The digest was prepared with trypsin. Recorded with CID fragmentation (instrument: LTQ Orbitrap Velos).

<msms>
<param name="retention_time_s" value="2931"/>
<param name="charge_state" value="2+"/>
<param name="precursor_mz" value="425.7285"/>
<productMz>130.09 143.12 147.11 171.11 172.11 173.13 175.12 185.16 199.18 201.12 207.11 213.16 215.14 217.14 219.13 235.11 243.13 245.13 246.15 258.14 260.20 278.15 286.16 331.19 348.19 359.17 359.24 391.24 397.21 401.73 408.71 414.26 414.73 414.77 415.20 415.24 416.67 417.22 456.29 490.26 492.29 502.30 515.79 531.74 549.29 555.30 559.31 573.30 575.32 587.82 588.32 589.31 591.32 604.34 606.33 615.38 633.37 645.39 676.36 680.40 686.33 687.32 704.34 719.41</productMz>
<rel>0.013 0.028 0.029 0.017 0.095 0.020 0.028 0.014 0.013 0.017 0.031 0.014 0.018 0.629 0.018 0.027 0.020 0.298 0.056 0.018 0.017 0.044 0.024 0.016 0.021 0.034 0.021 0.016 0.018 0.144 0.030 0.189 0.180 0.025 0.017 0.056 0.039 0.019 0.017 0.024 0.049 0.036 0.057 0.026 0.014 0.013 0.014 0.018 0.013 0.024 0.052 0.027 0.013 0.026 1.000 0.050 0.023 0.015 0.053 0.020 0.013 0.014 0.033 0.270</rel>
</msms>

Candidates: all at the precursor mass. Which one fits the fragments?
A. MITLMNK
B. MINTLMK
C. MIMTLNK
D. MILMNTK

B

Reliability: almost certain
What each peak is:
y5 606.33
a2 217.14
b2 245.13
y6 719.41
y5-H2O 588.32
y4 492.29
y2 278.15
b3 359.17
b6 704.34
y1 147.11
parent-NH3^2 417.22
b5 573.30
TL internal 215.14
y3 391.24
b6-NH3 687.32
b5-H2O 555.30
b6-H2O 686.33
y1-NH3 130.09